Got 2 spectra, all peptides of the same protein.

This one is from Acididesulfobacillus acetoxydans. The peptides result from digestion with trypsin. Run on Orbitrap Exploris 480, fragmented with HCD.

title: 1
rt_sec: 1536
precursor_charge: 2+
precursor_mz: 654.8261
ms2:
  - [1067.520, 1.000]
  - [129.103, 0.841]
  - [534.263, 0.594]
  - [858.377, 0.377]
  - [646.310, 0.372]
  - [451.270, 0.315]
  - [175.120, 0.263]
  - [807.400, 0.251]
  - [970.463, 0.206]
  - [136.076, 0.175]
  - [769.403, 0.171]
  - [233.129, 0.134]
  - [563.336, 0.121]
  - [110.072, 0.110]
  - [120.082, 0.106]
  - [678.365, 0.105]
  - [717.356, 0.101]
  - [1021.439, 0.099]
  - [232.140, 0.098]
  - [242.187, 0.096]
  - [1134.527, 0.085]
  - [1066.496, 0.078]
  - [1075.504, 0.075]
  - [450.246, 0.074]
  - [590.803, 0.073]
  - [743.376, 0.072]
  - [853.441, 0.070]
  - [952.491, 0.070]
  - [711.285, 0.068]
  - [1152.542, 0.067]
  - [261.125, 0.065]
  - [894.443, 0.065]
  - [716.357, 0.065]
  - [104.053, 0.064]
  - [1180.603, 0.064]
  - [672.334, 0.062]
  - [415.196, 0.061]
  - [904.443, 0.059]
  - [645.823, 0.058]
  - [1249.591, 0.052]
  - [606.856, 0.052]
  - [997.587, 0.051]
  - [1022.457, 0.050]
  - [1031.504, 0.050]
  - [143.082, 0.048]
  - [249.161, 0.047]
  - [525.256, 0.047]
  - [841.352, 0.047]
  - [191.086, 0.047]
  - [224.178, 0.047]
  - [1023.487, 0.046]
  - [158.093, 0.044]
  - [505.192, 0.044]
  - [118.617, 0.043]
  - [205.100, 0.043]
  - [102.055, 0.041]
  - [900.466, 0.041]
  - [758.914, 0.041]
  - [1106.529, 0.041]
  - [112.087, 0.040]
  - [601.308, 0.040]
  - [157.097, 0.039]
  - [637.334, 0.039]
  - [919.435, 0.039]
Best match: REEAWADYLR (confidence 0.99)
Labelled peaks:
* 858.377 = b7
* 646.310 = p-NH3 2+
* 451.270 = y3
* 175.120 = y1
* 136.076 = imm Y
* 1021.439 = b8
* 1134.527 = b9
* 1152.542 = y9
* 894.443 = y7
* 415.196 = b3
* 645.823 = p-H2O 2+
* 841.352 = b7-NH3
* 1023.487 = y8
* 158.093 = y1-NH3
* 102.055 = imm E
* 1106.529 = a9
* 112.087 = imm R-NH3
* 637.334 = y5
Probably co-isolated: KLPYEDLGFAR, 2+, precursor 654.85. Ions: b2 242.187, y4 450.246, y5 563.336, y6 678.365, y7 807.400, y8 970.463, y9 1067.520, y10 1180.603

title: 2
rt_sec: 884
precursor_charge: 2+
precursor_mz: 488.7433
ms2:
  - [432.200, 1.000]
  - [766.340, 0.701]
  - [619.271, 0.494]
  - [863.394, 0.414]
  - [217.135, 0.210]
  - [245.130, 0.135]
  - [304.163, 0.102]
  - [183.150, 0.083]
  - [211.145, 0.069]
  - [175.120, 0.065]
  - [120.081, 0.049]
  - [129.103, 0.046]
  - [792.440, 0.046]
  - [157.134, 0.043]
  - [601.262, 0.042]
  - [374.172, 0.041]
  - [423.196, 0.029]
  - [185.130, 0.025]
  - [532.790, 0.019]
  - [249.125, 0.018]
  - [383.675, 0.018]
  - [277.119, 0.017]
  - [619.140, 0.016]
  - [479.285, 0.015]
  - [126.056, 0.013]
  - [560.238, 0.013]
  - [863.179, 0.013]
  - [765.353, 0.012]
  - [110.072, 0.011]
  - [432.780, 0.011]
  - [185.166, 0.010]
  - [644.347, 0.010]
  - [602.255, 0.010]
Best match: IPFEGEER (confidence 0.99)
Labelled peaks:
* 432.200 = y7 2+
* 766.340 = y6
* 619.271 = y5
* 863.394 = y7
* 217.135 = internal PF-CO
* 245.130 = internal PF
* 304.163 = y2
* 183.150 = a2
* 211.145 = b2
* 175.120 = y1
* 120.081 = imm F
* 601.262 = y5-H2O
* 374.172 = internal PFE
* 423.196 = y7-H2O 2+
* 249.125 = internal FE-CO
* 383.675 = y6 2+
* 277.119 = internal FE
* 560.238 = internal PFEGE

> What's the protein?
Oligoendopeptidase F (DEACI_1068, A0A8S0Y288).

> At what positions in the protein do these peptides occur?
IPFEGEER (150-157), REEAWADYLR (508-517).

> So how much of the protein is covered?
3%, that is 18 of 564 residues.